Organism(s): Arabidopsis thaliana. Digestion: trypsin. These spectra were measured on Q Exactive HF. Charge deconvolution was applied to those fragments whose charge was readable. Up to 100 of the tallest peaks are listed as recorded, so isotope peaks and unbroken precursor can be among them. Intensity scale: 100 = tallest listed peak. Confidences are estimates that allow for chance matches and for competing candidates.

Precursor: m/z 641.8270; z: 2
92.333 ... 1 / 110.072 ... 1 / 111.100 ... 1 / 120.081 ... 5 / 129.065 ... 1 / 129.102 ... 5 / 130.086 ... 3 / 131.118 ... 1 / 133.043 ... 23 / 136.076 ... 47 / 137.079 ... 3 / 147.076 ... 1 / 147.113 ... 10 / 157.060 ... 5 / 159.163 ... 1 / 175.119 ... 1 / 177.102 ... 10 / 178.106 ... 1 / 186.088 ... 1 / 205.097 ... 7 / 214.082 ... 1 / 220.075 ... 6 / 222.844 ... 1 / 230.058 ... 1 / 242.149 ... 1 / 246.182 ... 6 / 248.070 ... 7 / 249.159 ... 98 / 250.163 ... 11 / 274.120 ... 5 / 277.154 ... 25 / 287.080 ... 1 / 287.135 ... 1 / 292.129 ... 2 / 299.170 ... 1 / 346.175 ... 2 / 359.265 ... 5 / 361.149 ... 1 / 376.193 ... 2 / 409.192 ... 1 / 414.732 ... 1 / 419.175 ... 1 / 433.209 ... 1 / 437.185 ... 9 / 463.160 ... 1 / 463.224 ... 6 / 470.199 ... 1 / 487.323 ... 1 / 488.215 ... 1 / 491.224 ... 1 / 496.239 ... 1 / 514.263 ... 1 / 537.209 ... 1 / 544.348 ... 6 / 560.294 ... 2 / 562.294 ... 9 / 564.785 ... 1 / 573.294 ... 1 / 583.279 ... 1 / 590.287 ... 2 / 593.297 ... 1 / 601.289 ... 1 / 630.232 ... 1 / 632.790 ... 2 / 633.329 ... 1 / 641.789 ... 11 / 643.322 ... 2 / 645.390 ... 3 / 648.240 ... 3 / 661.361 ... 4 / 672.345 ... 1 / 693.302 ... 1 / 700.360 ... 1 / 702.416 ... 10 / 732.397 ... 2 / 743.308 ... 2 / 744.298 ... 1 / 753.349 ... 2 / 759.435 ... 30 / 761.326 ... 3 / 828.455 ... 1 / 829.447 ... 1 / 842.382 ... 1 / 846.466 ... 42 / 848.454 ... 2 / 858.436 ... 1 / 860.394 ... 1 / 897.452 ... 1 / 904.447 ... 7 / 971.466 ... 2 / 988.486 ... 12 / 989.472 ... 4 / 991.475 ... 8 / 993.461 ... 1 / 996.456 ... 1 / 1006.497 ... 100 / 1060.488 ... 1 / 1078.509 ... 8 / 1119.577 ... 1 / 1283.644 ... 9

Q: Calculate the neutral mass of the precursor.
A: It comes to 1281.639 Da, via (m/z − 1.00728) × 2.

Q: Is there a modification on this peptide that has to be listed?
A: Yes, it bears carbamidomethylation on C3.

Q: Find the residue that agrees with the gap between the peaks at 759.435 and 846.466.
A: Gap of 87.031 observed, consistent with residue mass 87.032 for serine (S).

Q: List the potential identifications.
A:
  YIC(cam)SGGTGQIVK: 0.99

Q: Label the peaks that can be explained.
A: 129.10 -> y_1-H2O; 130.09 -> y_1-NH3; 133.04 -> immonium C(cam); 136.08 -> immonium Y; 137.08 -> immonium Y M+1; 147.11 -> y_1; 186.09 -> internal GQ; 220.08 -> internal C(cam)S-CO; 230.06 -> internal C(cam)S-H2O; 242.15 -> internal QI; 246.18 -> y_2; 248.07 -> internal C(cam)S; 249.16 -> a_2; 250.16 -> a_2 M+1; 274.12 -> internal IC(cam); 277.15 -> b_2; 287.14 -> internal TGQ; 299.17 -> internal GQI; 359.27 -> y_3; 409.19 -> a_3; 414.73 -> y_9-H2O^2+; 419.18 -> b_3-H2O; 437.19 -> b_3; 487.32 -> y_4; 544.35 -> y_5; 560.29 -> y_11^2+; 645.39 -> y_6; 702.42 -> y_7; 759.44 -> y_8; 828.46 -> y_9-H2O; 829.45 -> y_9-NH3; 846.47 -> y_9; 988.49 -> y_10-H2O; 989.47 -> y_10-NH3; 1006.50 -> y_10; 1119.58 -> y_11

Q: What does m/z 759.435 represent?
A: m/z 759.435 = y_8; the last 8 residues (GGTGQIVK), charge 1+.